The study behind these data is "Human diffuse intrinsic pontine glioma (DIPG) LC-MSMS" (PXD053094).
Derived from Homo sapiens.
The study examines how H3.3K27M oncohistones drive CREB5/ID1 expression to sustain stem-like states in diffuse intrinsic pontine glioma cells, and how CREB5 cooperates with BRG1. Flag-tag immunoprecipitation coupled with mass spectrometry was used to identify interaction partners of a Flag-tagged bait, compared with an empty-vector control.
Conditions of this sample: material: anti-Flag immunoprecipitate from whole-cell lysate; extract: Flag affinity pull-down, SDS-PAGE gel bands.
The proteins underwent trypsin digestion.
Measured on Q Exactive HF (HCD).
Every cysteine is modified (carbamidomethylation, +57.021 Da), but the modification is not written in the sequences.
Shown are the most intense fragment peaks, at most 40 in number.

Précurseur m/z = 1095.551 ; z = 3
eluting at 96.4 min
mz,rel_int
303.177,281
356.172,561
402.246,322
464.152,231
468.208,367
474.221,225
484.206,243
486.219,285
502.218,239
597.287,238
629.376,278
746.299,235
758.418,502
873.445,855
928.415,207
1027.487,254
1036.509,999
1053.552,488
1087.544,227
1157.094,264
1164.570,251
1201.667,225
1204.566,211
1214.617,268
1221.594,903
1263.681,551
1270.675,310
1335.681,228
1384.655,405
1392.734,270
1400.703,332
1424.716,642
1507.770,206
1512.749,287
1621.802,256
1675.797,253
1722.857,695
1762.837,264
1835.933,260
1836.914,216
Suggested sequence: (ac)-AVDSAMELLFLDTFKHPSAEQSSHIDVVR, low, 60% / other, low, 40%
Precursor neutral mass: 3283.631 Da
Ions assigned: 1221.594 -> b22-H2O^2, 1424.716 -> y13, 468.208 -> b5-H2O, 486.219 -> b5, 1214.617 -> b11-H2O, 1157.094 -> y20^2, 746.299 -> b7, 1836.914 -> y16